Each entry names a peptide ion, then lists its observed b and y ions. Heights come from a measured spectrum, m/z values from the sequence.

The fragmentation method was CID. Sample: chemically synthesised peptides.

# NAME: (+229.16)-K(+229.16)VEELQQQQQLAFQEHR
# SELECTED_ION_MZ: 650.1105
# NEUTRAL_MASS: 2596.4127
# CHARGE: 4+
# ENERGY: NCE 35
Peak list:
239.454,0.050 = y5+++
285.143,0.010 = y4++
294.218,0.020 = b1++
312.178,0.120 = y2
343.752,0.030 = b2++
358.677,0.090 = y5++
386.200,0.010 = y9+++
394.196,0.100 = y6++
408.273,0.070 = b3++
441.220,0.110 = y3
450.738,0.090 = y7++
472.794,0.300 = b4++
514.767,0.070 = y8++
529.337,0.460 = b5++
569.279,0.250 = y4
578.797,0.120 = y9++
587.428,0.060 = b1
593.366,1.000 = b6++
594.968,0.020 = y14+++
637.982,0.050 = y15+++
642.826,0.030 = y10++
657.395,0.790 = b7++
686.497,0.010 = b2
706.855,0.030 = y11++
716.347,0.550 = y5
721.424,0.810 = b8++
770.884,0.030 = y12++
785.454,0.300 = b9++
787.385,0.800 = y6
808.441,0.220 = b16+++
815.539,0.050 = b3
827.426,0.040 = y13++
849.483,0.530 = b10++
891.948,0.020 = y14++
900.469,0.390 = y7
906.025,0.170 = b11++
941.544,0.200 = b12++
944.582,0.010 = b4
956.469,0.020 = y15++
1015.078,0.020 = b13++
1028.527,0.180 = y8
1057.666,0.020 = b5
1079.107,0.010 = b14++
1143.628,0.040 = b15++
1156.586,0.080 = y9
1185.724,0.010 = b6

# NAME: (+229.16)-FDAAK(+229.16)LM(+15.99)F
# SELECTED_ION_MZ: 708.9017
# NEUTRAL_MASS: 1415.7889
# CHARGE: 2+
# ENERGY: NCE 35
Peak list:
377.239,0.154 = b1
492.266,1.000 = b2
496.302,0.539 = b5++
552.845,1.000 = b6++
563.303,0.154 = b3
626.362,0.692 = b7++
634.340,0.154 = b4
925.538,0.539 = y6
1040.565,0.154 = y7

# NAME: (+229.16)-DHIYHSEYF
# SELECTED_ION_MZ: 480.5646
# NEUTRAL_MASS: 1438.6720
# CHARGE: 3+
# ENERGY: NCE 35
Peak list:
166.086,0.110 = y1
241.632,0.010 = b2++
298.174,0.010 = b3++
329.150,0.110 = y2
341.645,0.020 = y5++
345.197,0.120 = b1
379.705,0.020 = b4++
423.177,0.020 = y6++
448.235,0.090 = b5++
458.192,0.070 = y3
491.751,0.020 = b6++
548.248,0.210 = y8++
556.272,0.540 = b7++
595.340,0.010 = b3
637.804,1.000 = b8++
758.403,0.010 = b4
845.346,0.020 = y6

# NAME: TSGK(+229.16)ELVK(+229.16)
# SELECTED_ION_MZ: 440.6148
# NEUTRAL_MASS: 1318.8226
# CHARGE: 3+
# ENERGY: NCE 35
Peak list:
189.087,0.040 = b2
238.176,0.020 = y2++
294.718,0.020 = y3++
302.187,0.110 = b4++
359.239,0.030 = y4++
366.708,0.150 = b5++
376.276,0.640 = y1
423.250,0.520 = b6++
472.784,0.200 = b7++
475.344,1.000 = y2
537.868,0.040 = y5++
566.379,0.290 = y6++
588.428,0.170 = y3
603.366,0.070 = b4
609.895,0.020 = y7++
717.471,0.050 = y4
732.409,0.030 = b5

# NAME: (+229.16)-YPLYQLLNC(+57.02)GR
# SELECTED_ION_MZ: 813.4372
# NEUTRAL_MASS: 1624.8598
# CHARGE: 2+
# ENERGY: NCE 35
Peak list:
392.171,0.030 = y3
393.234,0.310 = b1
490.286,0.020 = b2
506.214,0.040 = y4
603.370,0.080 = b3
617.324,0.040 = y10++
619.298,0.060 = y5
732.382,0.060 = y6
766.434,0.060 = b4
860.441,0.060 = y7
894.492,0.100 = b5
1007.576,0.080 = b6
1023.504,0.110 = y8
1120.660,0.070 = b7
1136.588,0.030 = y9
1233.641,1.000 = y10
1234.703,0.530 = b8
1451.755,0.020 = b10

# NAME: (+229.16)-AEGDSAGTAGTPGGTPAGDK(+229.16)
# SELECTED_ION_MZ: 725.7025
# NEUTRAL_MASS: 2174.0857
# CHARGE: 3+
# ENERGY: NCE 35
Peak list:
301.207,0.047 = b1
310.184,0.023 = y4++
358.711,0.442 = y5++
376.276,0.186 = y1
430.250,0.047 = b2
437.745,0.023 = y7++
466.256,0.023 = y8++
487.271,0.047 = b3
491.303,0.047 = y2
514.782,1.000 = y9++
548.324,0.163 = y3
565.306,0.465 = y10++
593.817,0.116 = y11++
602.298,0.186 = b4
619.361,0.140 = y4
629.335,0.070 = y12++
679.859,0.163 = y13++
689.330,0.511 = b5
708.370,0.721 = y14++
743.889,0.047 = y15++
760.367,0.116 = b6
787.405,0.116 = y16++
817.389,0.163 = b7
844.918,0.023 = y17++
873.429,0.047 = y18++
874.483,0.116 = y7
918.437,0.186 = b8
931.505,0.302 = y8
989.474,0.279 = b9
1028.557,0.604 = y9
1046.495,0.070 = b10
1129.605,0.070 = y10
1147.543,0.791 = b11
1186.627,0.047 = y11
1257.664,0.023 = y12
1459.686,0.093 = b15

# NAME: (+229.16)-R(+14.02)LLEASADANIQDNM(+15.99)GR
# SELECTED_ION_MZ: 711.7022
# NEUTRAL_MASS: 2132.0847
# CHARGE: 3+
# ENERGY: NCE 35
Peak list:
232.140,0.010 = y2
368.656,0.010 = y6++
378.252,0.060 = b4++
379.176,0.030 = y3
413.771,0.030 = b5++
425.198,0.020 = y7++
457.287,0.070 = b6++
493.219,0.230 = y4
550.319,1.000 = b8++
585.838,0.360 = b9++
608.246,0.160 = y5
610.770,0.010 = y11++
626.455,0.010 = b3
642.859,0.570 = b10++
654.286,0.020 = y12++
689.804,0.060 = y13++
699.401,0.250 = b11++
736.304,0.320 = y6
755.498,0.040 = b4
763.430,0.190 = b12++
820.944,0.320 = b13++
826.535,0.030 = b5
849.388,0.120 = y7
877.965,0.020 = b14++
913.567,0.030 = b6
951.483,0.040 = b15++
963.431,0.110 = y8
979.994,0.020 = b16++
984.604,0.040 = b7
1034.468,0.150 = y9
1099.631,0.060 = b8
1149.495,0.030 = y10
1170.668,0.040 = b9
1284.711,0.050 = b10
1397.795,0.020 = b11

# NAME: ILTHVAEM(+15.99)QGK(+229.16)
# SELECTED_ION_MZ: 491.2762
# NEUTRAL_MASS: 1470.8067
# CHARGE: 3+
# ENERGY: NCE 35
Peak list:
217.152,0.020 = y2++
227.175,0.100 = b2
281.182,0.180 = y3++
318.197,0.010 = b6++
328.223,0.020 = b3
354.699,0.330 = y4++
376.276,0.480 = y1
382.719,0.040 = b7++
419.221,0.140 = y5++
433.297,1.000 = y2
454.739,0.110 = y6++
456.236,0.720 = b8++
465.282,0.190 = b4
504.273,0.040 = y7++
520.266,0.760 = b9++
548.776,0.300 = b10++
561.356,0.370 = y3
564.350,0.130 = b5
572.803,0.050 = y8++
623.327,0.520 = y9++
635.388,0.240 = b6
679.869,0.090 = y10++
764.430,0.250 = b7
911.466,0.120 = b8